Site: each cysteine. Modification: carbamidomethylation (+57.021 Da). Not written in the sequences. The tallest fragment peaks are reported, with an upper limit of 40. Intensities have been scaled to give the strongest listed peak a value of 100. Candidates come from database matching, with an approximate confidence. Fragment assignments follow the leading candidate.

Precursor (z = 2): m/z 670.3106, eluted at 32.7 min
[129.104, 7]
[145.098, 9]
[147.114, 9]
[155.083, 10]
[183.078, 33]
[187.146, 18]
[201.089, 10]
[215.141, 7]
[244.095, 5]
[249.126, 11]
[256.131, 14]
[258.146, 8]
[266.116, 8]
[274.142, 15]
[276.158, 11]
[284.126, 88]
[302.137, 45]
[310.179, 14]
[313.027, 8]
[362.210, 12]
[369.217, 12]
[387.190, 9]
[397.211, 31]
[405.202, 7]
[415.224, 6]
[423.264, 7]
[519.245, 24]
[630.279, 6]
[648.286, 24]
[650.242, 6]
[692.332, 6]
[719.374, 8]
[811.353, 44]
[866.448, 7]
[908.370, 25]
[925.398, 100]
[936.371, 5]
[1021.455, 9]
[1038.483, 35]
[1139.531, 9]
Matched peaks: 147.114 [y1+] | 276.158 [y2+] | 405.202 [y3+] | 519.245 [y4+] | 648.286 [y5+] | 811.353 [y6+] | 925.398 [y7+] | 1038.483 [y8+] | 1139.531 [y9+] | 201.089 [b2+] | 302.137 [b3+] | 415.224 [b4+] | 692.332 [b6+] | 129.104 [y1-H2O+] | 258.146 [y2-H2O+] | 387.190 [y3-H2O+] | 630.279 [y5-H2O+] | 908.370 [y7-NH3+] | 1021.455 [y8-NH3+] | 183.078 [b2-H2O+] | 284.126 [b3-H2O+] | 397.211 [b4-H2O+] | 274.142 [a3+] | 187.146 [internal-TL-CO] | 215.141 [internal-TL] | 244.095 [internal-EN]
First choice: (ac)-SATLNYENEEK
Conf.: firm, 99%
Monoisotopic mass: 1338.5939 Da; Share of listed intensity explained: 82%; Cleavages seen: 9 of 10; Source protein: von Willebrand factor A domain-containing protein 5A (VWA5A, O00534); Taxon: Homo sapiens; Order not fixed by the main ion series: S1-A2

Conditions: The sample is from Homo sapiens. The fragments were produced by HCD.